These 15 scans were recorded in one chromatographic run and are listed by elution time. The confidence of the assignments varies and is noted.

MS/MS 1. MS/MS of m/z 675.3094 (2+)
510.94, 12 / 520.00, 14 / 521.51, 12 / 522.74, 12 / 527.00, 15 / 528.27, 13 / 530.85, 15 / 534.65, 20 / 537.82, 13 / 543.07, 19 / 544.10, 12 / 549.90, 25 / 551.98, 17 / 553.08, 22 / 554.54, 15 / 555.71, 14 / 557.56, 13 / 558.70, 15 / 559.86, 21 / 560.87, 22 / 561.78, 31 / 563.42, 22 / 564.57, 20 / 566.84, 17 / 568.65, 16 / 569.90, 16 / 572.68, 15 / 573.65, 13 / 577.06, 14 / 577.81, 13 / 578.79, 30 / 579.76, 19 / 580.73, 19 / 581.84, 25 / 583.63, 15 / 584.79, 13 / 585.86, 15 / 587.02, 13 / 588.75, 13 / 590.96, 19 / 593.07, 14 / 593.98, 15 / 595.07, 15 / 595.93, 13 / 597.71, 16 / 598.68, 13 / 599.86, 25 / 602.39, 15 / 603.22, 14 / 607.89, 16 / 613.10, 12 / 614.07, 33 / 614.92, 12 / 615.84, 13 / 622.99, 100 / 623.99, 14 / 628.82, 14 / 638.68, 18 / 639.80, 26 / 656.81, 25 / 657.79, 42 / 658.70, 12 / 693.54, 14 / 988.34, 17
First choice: unassigned
Observed mass: 1348.604 Da

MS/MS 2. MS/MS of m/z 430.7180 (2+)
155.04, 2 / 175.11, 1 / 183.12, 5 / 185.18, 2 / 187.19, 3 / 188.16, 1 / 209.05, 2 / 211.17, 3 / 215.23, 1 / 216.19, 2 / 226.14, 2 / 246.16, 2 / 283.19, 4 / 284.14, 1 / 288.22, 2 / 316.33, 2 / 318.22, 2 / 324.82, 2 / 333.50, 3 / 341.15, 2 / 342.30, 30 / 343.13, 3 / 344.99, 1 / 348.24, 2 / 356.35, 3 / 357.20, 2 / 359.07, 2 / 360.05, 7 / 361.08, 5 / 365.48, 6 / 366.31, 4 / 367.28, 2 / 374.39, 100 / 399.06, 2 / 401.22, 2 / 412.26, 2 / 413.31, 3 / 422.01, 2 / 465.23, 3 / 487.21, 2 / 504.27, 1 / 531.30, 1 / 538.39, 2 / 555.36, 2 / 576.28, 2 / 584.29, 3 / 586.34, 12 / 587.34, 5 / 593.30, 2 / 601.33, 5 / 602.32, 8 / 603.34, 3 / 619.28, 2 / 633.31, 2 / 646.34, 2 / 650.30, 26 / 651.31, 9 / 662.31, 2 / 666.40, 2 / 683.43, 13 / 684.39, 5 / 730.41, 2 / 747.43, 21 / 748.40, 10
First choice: unknown
Observed mass: 859.421 Da

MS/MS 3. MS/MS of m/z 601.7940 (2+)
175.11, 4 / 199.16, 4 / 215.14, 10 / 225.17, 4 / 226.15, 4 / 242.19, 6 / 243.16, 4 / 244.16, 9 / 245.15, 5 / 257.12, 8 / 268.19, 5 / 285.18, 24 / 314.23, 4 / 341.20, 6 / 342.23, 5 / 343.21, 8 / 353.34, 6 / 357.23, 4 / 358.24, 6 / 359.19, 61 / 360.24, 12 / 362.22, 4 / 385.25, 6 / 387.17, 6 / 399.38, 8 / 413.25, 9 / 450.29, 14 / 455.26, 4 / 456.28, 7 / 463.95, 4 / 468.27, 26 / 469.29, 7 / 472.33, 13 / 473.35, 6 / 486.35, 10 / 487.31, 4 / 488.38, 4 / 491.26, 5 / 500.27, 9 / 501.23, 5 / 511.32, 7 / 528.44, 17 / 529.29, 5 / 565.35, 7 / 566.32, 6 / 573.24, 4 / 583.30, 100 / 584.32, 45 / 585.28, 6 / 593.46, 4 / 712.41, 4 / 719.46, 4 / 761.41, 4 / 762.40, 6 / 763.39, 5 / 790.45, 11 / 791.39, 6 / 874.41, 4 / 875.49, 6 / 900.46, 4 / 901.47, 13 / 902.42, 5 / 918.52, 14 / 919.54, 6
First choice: no reliable match
Observed mass: 1201.573 Da

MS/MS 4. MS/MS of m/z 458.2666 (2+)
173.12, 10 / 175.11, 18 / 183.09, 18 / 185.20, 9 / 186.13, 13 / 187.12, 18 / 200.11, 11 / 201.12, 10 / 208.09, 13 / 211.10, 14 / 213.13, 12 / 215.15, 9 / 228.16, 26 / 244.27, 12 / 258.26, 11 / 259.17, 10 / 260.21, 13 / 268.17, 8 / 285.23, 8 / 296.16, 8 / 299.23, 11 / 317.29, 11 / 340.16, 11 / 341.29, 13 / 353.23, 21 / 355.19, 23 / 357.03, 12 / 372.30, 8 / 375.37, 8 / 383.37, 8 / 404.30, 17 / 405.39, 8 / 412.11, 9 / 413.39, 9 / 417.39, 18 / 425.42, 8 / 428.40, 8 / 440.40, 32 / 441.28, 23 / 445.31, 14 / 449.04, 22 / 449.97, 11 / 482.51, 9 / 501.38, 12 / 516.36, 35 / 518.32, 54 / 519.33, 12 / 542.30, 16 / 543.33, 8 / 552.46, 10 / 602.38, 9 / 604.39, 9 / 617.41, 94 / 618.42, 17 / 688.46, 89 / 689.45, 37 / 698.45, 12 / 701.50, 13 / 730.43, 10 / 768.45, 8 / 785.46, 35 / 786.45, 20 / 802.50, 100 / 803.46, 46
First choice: INAVNSGLK
Conf.: high, 98%
Modified residues: none
Monoisotopic mass: 914.5185 Da
Intensity explained: 50%
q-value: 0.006
Observed mass: 914.519 Da
Explained peaks:
200.11	a2
211.10	b2-17
228.16	b2
260.21	y2
299.23	b3
317.29	y3
404.30	y4
518.32	y5
519.33	y5+i
617.41	y6
618.42	y6+i
688.46	y7
689.45	y7+i
785.46	y8-17
786.45	y8-17+i
802.50	y8
803.46	y8+i

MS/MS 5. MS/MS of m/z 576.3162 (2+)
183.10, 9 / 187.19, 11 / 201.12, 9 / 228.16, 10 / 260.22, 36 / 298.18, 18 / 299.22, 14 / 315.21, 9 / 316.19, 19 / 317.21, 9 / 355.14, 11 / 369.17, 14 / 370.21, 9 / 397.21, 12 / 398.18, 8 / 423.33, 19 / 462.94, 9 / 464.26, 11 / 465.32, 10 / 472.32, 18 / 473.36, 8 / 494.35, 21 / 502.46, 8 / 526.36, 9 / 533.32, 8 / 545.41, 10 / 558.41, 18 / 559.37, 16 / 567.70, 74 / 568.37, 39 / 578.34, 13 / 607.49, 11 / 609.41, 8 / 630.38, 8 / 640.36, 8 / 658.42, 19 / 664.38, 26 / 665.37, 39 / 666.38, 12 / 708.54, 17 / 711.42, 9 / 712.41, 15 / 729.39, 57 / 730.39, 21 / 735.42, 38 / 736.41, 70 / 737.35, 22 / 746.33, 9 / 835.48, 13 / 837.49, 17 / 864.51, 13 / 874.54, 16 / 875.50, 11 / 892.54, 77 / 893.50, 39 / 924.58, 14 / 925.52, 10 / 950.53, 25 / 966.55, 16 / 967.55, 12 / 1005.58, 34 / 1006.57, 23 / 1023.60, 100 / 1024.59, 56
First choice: KGEETIAYLK
Conf.: high, 99%
Modified residues: none
Monoisotopic mass: 1150.6234 Da
Intensity explained: 54%
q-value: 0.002
Observed mass: 1150.618 Da
Explained peaks:
260.22	y2
298.18	b3-17
315.21	b3
423.33	y3
494.35	y4
545.41	b5
567.70	precursor-18^2
607.49	y5
630.38	a6
640.36	b6-18
658.42	b6
708.54	y6
711.42	b7-18
712.41	b7-17
729.39	b7
730.39	b7+i
837.49	y7
864.51	a8
874.54	b8-18
892.54	b8
893.50	b8+i
966.55	y8
967.55	y8+i
1005.58	b9
1023.60	y9
1024.59	y9+i

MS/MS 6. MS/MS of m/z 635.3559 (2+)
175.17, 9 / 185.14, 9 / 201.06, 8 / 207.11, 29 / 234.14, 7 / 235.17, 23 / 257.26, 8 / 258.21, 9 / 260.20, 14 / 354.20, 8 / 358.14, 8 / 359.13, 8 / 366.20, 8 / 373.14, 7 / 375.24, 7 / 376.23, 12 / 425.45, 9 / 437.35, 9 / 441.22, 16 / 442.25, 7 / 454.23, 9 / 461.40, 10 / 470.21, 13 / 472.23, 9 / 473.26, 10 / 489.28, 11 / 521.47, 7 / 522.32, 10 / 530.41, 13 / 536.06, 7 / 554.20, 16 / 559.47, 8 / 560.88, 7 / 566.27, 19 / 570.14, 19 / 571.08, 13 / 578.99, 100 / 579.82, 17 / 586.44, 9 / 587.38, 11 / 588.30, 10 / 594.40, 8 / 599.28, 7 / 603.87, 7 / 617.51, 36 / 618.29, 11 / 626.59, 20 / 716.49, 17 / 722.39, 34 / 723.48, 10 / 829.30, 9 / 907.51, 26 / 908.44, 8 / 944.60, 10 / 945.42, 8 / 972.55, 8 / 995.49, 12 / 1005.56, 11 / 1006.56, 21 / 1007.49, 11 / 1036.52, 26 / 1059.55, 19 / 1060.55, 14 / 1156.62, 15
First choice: IPDDIKAELQK
Conf.: high, 98%
Modified residues: none
Monoisotopic mass: 1268.6976 Da
Intensity explained: 31%
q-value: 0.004
Observed mass: 1268.697 Da
Explained peaks:
257.26	y2-18
441.22	b4
521.47	y9-18^2
530.41	y9^2
554.20	b5
578.99	y10^2
588.30	y5
626.59	precursor-18^2
716.49	y6
944.60	y8
995.49	b9
1059.55	y9
1060.55	y9+i
1156.62	y10

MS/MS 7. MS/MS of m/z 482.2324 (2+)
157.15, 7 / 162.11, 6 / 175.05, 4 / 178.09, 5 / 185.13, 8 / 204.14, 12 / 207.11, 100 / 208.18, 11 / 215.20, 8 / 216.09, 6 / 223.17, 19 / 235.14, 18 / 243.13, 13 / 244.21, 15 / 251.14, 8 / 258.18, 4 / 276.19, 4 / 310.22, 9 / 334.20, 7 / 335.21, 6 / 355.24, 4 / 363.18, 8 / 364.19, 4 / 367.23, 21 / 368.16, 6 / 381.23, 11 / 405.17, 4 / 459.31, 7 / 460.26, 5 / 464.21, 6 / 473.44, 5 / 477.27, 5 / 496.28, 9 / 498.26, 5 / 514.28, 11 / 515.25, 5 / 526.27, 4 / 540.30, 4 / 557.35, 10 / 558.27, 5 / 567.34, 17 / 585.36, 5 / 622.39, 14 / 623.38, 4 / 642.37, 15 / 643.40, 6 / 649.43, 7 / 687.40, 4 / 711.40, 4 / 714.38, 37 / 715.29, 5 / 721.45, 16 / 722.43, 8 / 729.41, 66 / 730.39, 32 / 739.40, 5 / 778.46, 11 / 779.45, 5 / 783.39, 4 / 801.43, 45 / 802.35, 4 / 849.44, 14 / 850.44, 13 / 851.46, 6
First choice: SFSGAFYGK
Conf.: fairly high, 95%
Modified residues: none
Monoisotopic mass: 962.4498 Da
Intensity explained: 42%
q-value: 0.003
Observed mass: 962.450 Da
Explained peaks:
204.14	y2
207.11	a2
235.14	b2
367.23	y3
368.16	y3+i
496.28	y4-18
514.28	y4
567.34	y5-18
585.36	y5
642.37	y6
643.40	y6+i
711.40	y7-18
729.41	y7
730.39	y7+i

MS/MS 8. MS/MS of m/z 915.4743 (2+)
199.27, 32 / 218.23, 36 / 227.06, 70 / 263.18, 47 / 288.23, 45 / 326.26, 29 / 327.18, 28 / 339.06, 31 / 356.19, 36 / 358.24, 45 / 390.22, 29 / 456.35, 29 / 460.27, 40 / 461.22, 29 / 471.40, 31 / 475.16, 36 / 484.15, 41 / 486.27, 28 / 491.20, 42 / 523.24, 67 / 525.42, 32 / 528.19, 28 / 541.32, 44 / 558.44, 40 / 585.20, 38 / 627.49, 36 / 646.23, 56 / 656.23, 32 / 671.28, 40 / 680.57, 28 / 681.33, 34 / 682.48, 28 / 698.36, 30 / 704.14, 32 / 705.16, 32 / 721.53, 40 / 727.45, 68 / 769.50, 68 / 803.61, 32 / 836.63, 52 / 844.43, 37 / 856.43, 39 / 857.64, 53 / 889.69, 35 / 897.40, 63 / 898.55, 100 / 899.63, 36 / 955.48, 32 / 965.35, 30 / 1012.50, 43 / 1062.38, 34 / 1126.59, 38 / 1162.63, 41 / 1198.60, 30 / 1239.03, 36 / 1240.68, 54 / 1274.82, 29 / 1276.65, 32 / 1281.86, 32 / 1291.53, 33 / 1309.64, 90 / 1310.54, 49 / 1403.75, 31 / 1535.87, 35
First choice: no confident match
Observed mass: 1828.934 Da

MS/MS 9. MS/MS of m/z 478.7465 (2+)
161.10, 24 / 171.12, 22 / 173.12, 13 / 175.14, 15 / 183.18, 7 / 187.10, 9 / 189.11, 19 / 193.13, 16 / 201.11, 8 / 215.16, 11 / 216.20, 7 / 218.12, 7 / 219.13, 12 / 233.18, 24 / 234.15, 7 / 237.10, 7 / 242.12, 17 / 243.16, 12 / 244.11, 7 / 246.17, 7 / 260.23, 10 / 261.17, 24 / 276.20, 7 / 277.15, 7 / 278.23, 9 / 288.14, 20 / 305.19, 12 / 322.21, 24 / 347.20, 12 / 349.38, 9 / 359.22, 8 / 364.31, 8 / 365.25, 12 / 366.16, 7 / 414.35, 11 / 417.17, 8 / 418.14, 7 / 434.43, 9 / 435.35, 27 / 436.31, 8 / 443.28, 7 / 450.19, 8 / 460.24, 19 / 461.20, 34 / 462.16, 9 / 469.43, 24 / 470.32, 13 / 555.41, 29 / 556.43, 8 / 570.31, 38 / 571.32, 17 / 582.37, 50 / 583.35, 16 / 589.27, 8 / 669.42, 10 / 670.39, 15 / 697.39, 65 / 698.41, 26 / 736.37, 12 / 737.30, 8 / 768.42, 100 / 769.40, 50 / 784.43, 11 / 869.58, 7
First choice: STADFIFR
Conf.: high, 98%
Modified residues: none
Monoisotopic mass: 955.4763 Da
Intensity explained: 47%
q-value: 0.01
Observed mass: 955.478 Da
Explained peaks:
161.10	a2
171.12	b2-18
175.14	y1
189.11	b2
242.12	b3-18
260.23	b3
305.19	y2-17
322.21	y2
347.20	a4
349.38	y5^2
435.35	y3 or y7^2
582.37	y4
583.35	y4+i
697.39	y5
698.41	y5+i
768.42	y6
769.40	y6+i
869.58	y7

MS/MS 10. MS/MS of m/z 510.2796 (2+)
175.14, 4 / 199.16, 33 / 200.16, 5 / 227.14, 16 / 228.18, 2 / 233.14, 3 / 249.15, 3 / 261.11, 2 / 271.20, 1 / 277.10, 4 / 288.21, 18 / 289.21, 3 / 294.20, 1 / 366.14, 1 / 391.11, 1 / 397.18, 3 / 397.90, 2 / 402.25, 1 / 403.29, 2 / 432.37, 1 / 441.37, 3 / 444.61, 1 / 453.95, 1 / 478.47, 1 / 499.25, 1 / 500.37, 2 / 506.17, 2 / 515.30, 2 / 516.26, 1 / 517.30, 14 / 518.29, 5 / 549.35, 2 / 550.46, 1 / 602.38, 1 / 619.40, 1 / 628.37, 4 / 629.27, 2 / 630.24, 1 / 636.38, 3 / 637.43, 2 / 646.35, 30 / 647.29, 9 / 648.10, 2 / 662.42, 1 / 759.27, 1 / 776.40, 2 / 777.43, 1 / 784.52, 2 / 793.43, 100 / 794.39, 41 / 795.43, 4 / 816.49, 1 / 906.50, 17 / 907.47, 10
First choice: LLFENDLR
Conf.: high, 99%
Modified residues: none
Monoisotopic mass: 1018.5447 Da
Intensity explained: 81%
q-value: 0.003
Observed mass: 1018.545 Da
Explained peaks:
175.14	y1
199.16	a2
227.14	b2
288.21	y2
397.18	y6^2
403.29	y3
517.30	y4
518.29	y4+i
628.37	y5-18
646.35	y5
647.29	y5+i
776.40	y6-17
777.43	y6-17+i
793.43	y6
794.39	y6+i
906.50	y7
907.47	y7+i

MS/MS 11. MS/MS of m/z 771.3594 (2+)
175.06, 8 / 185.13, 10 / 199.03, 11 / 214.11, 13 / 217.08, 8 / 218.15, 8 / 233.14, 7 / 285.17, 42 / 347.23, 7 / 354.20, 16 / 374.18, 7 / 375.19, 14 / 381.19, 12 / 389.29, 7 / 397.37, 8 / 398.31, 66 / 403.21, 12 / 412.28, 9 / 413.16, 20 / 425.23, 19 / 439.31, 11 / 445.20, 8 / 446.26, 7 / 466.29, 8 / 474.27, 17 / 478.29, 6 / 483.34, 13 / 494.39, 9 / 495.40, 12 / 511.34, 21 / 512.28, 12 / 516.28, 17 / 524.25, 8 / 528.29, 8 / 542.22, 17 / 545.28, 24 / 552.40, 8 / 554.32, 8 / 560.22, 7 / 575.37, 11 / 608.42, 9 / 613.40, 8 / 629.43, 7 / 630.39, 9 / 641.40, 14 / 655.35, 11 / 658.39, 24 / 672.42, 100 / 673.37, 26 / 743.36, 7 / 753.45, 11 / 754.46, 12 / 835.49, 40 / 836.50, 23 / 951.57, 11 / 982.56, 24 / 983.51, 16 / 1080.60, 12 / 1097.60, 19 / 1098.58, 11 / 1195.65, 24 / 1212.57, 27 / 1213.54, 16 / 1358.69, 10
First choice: ESLDDFYPGETLR
Conf.: high, 99%
Modified residues: none
Monoisotopic mass: 1540.7046 Da
Intensity explained: 39%
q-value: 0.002
Observed mass: 1540.704 Da
Explained peaks:
175.06	y1
199.03	b2-18
217.08	b2
389.29	y3
445.20	b4
542.22	b5-18
560.22	b5
575.37	y5
655.35	y6-17
672.42	y6
673.37	y6+i
835.49	y7
836.50	y7+i
982.56	y8
983.51	y8+i
1097.60	y9
1098.58	y9+i
1212.57	y10
1213.54	y10+i

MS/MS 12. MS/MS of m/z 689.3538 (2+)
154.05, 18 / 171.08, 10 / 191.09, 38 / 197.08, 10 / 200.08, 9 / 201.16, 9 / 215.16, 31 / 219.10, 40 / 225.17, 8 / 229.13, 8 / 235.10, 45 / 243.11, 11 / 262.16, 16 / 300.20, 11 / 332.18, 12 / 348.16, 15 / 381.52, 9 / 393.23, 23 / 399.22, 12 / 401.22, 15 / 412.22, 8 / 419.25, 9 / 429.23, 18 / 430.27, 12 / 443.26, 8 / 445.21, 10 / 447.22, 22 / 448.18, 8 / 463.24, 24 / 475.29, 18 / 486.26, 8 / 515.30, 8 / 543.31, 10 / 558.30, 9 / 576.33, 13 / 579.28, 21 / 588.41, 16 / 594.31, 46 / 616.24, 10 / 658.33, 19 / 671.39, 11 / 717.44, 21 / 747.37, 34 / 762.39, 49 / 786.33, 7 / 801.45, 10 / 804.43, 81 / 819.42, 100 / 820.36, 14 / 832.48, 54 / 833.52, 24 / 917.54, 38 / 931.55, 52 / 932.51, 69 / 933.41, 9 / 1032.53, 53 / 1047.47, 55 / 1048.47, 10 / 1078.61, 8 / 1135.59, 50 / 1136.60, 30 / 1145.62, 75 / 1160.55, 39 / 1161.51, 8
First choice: EIGFVDELGSGVR
Conf.: high, 99%
Modified residues: none
Monoisotopic mass: 1376.6936 Da
Intensity explained: 30%
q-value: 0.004
Observed mass: 1376.693 Da
Explained peaks:
215.16	a2
225.17	b2-18
243.11	b2
300.20	b3
401.22	y4-17
419.25	a4
429.23	b4-18
447.22	b4
448.18	b4+i
475.29	y5
588.41	y6
717.44	y7
832.48	y8
833.52	y8+i
931.55	y9
1047.47	b10
1048.47	b10+i
1078.61	y10
1135.59	y11
1136.60	y11+i

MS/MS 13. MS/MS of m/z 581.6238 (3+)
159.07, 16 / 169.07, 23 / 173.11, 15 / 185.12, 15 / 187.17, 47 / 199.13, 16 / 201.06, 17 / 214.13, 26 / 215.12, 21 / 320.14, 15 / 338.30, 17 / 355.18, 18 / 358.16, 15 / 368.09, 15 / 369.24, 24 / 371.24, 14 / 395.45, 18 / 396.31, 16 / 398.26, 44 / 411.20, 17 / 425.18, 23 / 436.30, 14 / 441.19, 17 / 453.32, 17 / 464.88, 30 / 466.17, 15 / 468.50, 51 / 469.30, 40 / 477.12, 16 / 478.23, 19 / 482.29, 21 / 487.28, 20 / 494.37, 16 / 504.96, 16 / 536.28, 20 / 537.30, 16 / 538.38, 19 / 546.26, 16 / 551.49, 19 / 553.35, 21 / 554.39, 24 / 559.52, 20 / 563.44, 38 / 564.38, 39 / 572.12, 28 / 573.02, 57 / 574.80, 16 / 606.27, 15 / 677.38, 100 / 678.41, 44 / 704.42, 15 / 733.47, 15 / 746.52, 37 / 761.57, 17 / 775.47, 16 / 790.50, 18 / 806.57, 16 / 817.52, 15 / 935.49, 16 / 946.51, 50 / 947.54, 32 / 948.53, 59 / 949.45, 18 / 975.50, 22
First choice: no reliable match
Observed mass: 1741.850 Da

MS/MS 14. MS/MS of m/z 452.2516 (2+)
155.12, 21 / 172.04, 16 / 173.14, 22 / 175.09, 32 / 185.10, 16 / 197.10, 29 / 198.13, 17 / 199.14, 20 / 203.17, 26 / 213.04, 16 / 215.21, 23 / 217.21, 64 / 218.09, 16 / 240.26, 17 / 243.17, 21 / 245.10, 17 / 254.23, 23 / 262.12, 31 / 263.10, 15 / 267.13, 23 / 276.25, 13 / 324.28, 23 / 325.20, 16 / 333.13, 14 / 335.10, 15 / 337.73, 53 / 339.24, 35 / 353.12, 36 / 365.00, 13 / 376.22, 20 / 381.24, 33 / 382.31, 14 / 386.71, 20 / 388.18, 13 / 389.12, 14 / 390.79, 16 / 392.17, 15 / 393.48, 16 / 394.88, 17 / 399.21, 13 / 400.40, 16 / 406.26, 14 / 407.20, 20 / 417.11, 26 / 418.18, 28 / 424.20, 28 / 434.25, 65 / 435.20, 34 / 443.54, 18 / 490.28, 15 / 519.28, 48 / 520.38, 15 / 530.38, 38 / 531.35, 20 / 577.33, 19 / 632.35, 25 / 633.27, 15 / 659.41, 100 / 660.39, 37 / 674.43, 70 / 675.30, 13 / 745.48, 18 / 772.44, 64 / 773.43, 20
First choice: not identified
Observed mass: 902.489 Da

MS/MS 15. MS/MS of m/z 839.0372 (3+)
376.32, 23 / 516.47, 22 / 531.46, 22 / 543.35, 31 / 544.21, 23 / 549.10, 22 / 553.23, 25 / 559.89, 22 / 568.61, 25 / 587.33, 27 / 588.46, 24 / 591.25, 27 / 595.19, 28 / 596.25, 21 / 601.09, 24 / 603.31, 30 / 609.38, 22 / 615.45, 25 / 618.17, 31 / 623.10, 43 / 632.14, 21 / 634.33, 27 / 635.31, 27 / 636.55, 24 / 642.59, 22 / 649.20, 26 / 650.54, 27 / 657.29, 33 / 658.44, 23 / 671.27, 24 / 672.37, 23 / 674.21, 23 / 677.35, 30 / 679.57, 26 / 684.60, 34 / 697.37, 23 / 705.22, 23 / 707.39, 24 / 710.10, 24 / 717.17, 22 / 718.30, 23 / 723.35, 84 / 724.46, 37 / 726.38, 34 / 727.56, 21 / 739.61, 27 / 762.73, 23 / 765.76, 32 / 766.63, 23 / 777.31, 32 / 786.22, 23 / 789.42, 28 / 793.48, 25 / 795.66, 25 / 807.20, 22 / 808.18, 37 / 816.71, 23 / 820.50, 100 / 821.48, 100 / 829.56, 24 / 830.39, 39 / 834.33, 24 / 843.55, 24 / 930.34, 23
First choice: no confident match
Observed mass: 2514.090 Da

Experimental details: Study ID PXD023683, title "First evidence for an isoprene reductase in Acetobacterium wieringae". Pooled cell aggregates bead-beaten, 30 kDa filter washed, FASP with DTT/iodoacetamide and trypsin; nanoLC C18 30 min gradient, Orbitrap Fusion Lumos positive ESI data-dependent acquisition, label-free. Recorded for this sample: organism: enrichment culture (Acetobacterium wieringae and Comamonas sp.); material: cells; medium: H2/bicarbonate minimal medium; treatment: no isoprene; time: 10 days. Digestion: trypsin. Acquired on Orbitrap Fusion Lumos with HCD. Fragments were measured at unit resolution, so match them within 0.5 m/z.